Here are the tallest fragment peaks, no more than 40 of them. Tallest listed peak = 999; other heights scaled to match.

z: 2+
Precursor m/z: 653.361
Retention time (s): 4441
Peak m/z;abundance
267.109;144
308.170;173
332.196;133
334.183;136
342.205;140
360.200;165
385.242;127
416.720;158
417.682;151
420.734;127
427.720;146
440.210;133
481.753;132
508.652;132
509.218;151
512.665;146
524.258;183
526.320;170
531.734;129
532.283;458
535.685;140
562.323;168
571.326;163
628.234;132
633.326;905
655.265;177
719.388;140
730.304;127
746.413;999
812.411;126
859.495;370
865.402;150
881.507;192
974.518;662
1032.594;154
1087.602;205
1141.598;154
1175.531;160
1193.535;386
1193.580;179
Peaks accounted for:
308.170 y6-H2O++
332.196 b3
360.200 y3
532.283 y5
633.326 y6
746.413 y7
859.495 y8
974.518 y9
1087.602 y10
Proposed peptide: FALDILTATQGR - 0.99
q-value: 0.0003; Taxon: Bos taurus; Neutral mass: 1304.707 Da; Stretches of unproven order: F1-A2, A8-T9, Q10-R12

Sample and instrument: The specimen is from Bos taurus. Enzymatic digestion was performed using trypsin. Spectra were acquired on timsTOF Pro.